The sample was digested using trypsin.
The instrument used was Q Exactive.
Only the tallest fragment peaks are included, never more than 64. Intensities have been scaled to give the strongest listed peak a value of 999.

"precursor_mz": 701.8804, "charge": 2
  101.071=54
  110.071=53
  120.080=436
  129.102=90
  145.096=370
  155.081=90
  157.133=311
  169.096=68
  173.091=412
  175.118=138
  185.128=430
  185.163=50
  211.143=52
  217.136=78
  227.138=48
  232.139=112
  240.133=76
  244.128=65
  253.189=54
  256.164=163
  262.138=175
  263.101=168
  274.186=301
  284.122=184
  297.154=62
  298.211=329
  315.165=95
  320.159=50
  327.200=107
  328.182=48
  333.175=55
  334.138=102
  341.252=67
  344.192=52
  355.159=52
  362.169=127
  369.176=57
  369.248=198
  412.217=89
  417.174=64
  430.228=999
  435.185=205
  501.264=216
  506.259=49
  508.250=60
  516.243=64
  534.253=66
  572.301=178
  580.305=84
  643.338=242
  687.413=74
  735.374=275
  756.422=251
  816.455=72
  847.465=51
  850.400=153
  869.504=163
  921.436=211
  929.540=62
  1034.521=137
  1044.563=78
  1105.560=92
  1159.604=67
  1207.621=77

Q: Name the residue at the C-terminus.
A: Lysine, K.

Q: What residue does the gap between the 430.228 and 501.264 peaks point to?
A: The difference is 71.036, which corresponds to alanine (A), residue mass 71.037.

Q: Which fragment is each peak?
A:
430.228 y4
120.080 imm(F)
185.128 LA internal
173.091 b2
145.096 a2
298.211 ILA internal
157.133 LA-CO internal
756.422 y8
643.338 y7
501.264 y5
435.185 b4
369.248 ILAA internal
284.122 PAD internal
572.301 y6
262.138 y2
263.101 FD internal
869.504 y9
256.164 LAA internal
362.169 FDV internal
327.200 LAAA internal
334.138 AFD internal
315.165 y3-H2O
129.102 y1-H2O
155.081 b2-H2O
412.217 y4-H2O
240.133 AAP internal
169.096 AP internal
534.253 b5
244.128 y2-H2O
516.243 b5-H2O
417.174 b4-H2O
333.175 y3
355.159 APAD internal
320.159 b3
506.259 a5

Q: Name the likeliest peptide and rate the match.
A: TAFDVILAAAPADK (99%)

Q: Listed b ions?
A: b2, b3, b4 and b5.

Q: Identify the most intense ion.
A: Peak m/z 430.228 -> y4: the last 4 residues (PADK), charge 1+.

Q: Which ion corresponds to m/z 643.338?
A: It is y7 at m/z 643.338: the last 7 residues (AAAPADK), charge 1+.

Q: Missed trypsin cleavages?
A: None.